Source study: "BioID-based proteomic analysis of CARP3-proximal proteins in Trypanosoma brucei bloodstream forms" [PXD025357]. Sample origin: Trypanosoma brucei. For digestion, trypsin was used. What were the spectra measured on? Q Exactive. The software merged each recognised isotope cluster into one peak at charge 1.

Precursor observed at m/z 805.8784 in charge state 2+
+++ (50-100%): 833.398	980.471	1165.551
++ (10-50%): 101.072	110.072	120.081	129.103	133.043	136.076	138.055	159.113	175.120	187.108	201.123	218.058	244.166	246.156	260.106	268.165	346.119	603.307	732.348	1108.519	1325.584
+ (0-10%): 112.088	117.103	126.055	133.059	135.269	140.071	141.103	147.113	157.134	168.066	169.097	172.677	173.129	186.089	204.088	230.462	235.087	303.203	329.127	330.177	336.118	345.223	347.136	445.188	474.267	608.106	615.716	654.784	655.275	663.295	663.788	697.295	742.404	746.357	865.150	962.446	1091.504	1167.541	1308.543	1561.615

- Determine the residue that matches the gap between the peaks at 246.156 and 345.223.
  Spacing 99.067 -> valine (V), residue mass 99.068.

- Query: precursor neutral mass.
  The neutral mass is 1609.742 Da, from (m/z − 1.00728) × 2.

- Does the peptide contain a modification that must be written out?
  Yes, it carries carbamidomethylation on C3.

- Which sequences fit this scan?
  1) SVC[+57.0215]RQFTEEEVAR (confidence 0.90)

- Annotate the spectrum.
  175.120: y1, 246.156: y2, 345.223: y3, 474.267: y4, 603.307: y5, 732.348: y6, 833.398: y7, 980.471: y8, 1108.519: y9, 187.108: b2, 347.136: b3, 962.446: y8-H2O, 1091.504: y9-NH3, 169.097: b2-H2O, 329.127: b3-H2O, 159.113: a2, 260.106: internal-VC[+57.0215], 101.072: immonium Q, 112.088: immonium R-NH3, 120.081: immonium F, 133.043: immonium C(cam)

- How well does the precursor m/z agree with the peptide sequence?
  Taking 805.8832 as the calculated m/z, the error equals -6.0 ppm.

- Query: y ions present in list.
  y1, y2, y3, y4, y5, y6, y7, y8 and y9.